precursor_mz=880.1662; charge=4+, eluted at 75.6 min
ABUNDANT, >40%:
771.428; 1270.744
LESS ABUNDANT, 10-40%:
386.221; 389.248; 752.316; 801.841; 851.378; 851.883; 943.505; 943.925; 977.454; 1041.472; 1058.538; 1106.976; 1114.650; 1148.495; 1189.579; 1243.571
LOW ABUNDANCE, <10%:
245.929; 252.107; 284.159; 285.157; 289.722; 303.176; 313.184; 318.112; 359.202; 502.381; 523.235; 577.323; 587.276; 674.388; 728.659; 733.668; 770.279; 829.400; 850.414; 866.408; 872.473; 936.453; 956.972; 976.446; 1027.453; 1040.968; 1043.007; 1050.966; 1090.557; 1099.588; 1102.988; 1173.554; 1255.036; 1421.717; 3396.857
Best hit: NHEEEMKEFSNQVVGQVNVEMDATPGIDLTR picked at isotope +1
Reliability: 0.85
Not ruled out: none found
Mods: none; Share of listed intensity explained: 50%; Protein match: Keratin, type I cytoskeletal 13 (KRT13, P13646); Position in protein: 242-272; Neutral mass: 3516.636 Da (M+1 peak)
Assigned peaks: {"b2": 252.107, "VNV internal": 313.184, "MDA internal": 318.112, "y7^2": 386.221, "y3": 389.248, "y6": 674.388, "b19^3": 733.668, "b12^2": 752.316, "b6": 770.279, "y7": 771.428, "b13^2": 801.841, "b14^2": 851.378, "b14^2 isotope": 851.883, "y8": 872.473, "y9": 943.505, "b16^2": 943.925, "b18-H2O^2": 1041.472, "y10": 1058.538, "y11": 1189.579}

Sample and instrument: Origin (species): Homo sapiens. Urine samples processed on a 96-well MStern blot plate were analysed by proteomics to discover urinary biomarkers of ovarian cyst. Experimental condition: material: urine; method: MStern blot, Q Exactive, 75 min gradient, DDA. Protein digestion was performed with trypsin. Fragmentation mode: HCD.